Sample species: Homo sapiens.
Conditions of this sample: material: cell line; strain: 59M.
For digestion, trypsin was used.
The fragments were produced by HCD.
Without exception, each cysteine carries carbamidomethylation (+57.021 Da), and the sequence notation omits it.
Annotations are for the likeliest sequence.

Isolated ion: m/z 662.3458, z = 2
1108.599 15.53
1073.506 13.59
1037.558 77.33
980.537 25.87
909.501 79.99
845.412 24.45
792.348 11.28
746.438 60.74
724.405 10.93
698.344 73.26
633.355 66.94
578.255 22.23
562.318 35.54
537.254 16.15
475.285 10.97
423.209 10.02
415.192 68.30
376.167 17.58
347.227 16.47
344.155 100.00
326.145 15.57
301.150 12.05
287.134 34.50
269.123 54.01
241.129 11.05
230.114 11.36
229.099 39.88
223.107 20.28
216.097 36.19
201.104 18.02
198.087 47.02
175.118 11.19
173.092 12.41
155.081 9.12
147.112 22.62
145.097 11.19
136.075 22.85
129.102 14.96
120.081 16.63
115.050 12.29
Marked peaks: y1+ at 147.112 | y3+ at 347.227 | y4+ at 475.285 | y5+ at 562.318 | y6+ at 633.355 | y7+ at 746.438 | y8+ at 909.501 | y9+ at 980.537 | y10+ at 1037.558 | y11+ at 1108.599 | b1+ at 115.050 | b2+ at 216.097 | b3+ at 287.134 | b4+ at 344.155 | b5+ at 415.192 | b6+ at 578.255 | y1-H2O+ at 129.102 | b2-H2O+ at 198.087 | b3-H2O+ at 269.123 | b4-H2O+ at 326.145 | int. TA-CO at 145.097 | int. TA-H2O at 155.081 | int. TA at 173.092 | int. QT at 230.114 | int. TAGA at 301.150 | immonium Y at 136.075
Putative IDs:
1. (+43.01)-ATAGAYIASQTVK [99%]
Modified residues: carbamylation on the N-terminus | Formula: C57H94N16O20 | Monoisotopic mass: 1322.6830 Da | Explained intensity: 75% | Bond coverage: 11 of 12 | From protein: Proteasome subunit beta type-5 (PSMB5, P28074) | Location: 79-91 | Measured neutral mass: 1322.677 Da | Residues the ladder does not order: T11-V12